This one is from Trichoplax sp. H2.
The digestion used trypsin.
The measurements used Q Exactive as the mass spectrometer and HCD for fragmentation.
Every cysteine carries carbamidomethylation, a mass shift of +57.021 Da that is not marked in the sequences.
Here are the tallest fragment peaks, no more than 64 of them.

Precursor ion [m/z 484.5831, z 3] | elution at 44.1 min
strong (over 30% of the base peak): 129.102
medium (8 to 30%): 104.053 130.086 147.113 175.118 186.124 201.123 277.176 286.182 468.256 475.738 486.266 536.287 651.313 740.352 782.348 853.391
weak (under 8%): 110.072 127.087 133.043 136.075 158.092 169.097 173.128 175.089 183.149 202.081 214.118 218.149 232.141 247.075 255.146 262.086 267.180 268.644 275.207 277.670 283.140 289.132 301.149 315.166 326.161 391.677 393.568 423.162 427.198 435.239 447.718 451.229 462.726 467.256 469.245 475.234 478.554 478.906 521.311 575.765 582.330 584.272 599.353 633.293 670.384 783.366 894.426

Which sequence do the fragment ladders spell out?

Given a precursor m/z of 484.5831 and a charge of 3+, the neutral mass equals 1450.727 Da.

y ladder as read from the C-terminus, with water plus a proton (19.018) as the base:
y1 147.113: +128.095 = K
y2 275.207: +128.094 = K
y3 435.239: +160.032 = C(+57.02)
y4 536.287: +101.048 = T
y5 651.313: +115.026 = D
y6 782.348: +131.035 = M
y7 853.391: +71.043 = A
Between the last y ion and the whole peptide (MH+): 598.34 = an unread stretch

Starting from a proton (1.007), the b series reads from the N-terminus:
b2 186.124: +185.117 = perhaps G + K (order unknown)
b ion 486.266: +300.142 = perhaps H + Y, or N + W (order unknown)
b ion 599.353: +113.087 = L/I
b ion 670.384: +71.031 = A

Partial sequence: [gap 185.117][gap 300.142]LAMDTCKK. Leu and Ile weigh the same, so both are written L.

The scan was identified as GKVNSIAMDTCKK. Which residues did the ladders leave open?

185.117 Da is GK, whose residues add up to 185.116.
300.142 Da is VNS, whose residues add up to 300.143.
Its calculated mass is 1450.727 Da, and the precursor gives 1450.727.

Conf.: 99%
Assignments:
- 147.113: y1
- 275.207: y2
- 435.239: y3
- 536.287: y4
- 268.644: y4++
- 651.313: y5
- 326.161: y5++
- 782.348: y6
- 391.677: y6++
- 853.391: y7
- 427.198: y7++
- 584.272: y10++
- 186.124: b2
- 486.266: b5
- 599.353: b6
- 670.384: b7
- 129.102: y1-H2O
- 130.086: y1-NH3
- 633.293: y5-H2O
- 475.234: y8-NH3++
- 575.765: y10-NH3++
- 169.097: b2-NH3
- 267.180: b3-H2O
- 468.256: b5-H2O
- 469.245: b5-NH3
- 582.330: b6-NH3
- 478.906: precursor-NH3+++
- 173.128: internal SI-CO
- 201.123: internal SI
- 202.081: internal NS
- 214.118: internal VN
- 247.075: internal MD
- 262.086: internal TC
- 283.140: internal VNS-H2O
- 289.132: internal CK
- 301.149: internal VNS
- 315.166: internal NSI
- 104.053: immonium M
- 133.043: immonium C(cam)